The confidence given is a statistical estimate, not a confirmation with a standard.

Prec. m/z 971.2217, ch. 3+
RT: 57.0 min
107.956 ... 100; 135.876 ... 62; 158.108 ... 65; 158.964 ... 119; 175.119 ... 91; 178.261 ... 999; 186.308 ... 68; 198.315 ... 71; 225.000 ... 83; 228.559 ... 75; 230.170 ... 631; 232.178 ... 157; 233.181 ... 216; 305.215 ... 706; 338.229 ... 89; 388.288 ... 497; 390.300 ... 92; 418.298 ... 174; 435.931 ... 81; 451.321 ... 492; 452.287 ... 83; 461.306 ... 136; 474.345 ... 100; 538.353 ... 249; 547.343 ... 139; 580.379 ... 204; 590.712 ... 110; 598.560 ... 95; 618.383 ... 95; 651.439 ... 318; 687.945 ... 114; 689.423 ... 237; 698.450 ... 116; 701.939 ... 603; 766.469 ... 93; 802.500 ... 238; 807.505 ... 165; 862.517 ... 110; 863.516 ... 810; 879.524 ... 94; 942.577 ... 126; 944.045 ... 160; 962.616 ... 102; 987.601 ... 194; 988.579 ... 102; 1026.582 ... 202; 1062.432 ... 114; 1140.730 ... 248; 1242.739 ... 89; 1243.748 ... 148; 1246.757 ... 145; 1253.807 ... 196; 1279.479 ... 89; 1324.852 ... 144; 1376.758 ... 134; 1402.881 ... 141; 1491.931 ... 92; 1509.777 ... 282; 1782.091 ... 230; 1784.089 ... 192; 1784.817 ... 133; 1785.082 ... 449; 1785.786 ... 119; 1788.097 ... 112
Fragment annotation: 305.215 (tag ion) | 338.229 (b3-H2O^2) | 451.321 (y1) | 538.353 (y2) | 580.379 (b2) | 651.439 (y3) | 701.939 (b6^2) | 766.469 (y4) | 807.505 (b4) | 863.516 (y5) | 1026.582 (y6) | 1402.881 (b6) | 1509.777 (y10)
Rank 1: FK[TMTpro]LNYK[TMTpro]PQEEYPDLSK[TMTpro]
Est. probability: 99%
Formula: C117[13C]21H214N24[15N]6O37; Monoisotopic mass: 2910.6313 Da; Explained intensity: 34%; Bond coverage: 9 of 15; Neutral mass: 2910.643 Da

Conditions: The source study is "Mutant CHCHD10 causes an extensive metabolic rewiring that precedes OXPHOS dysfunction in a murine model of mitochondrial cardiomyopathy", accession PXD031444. The biological material was derived from Mus musculus. Conditions of this sample: material: heart. The digest was prepared with trypsin. How were the spectra acquired? On Orbitrap Fusion Lumos, using HCD.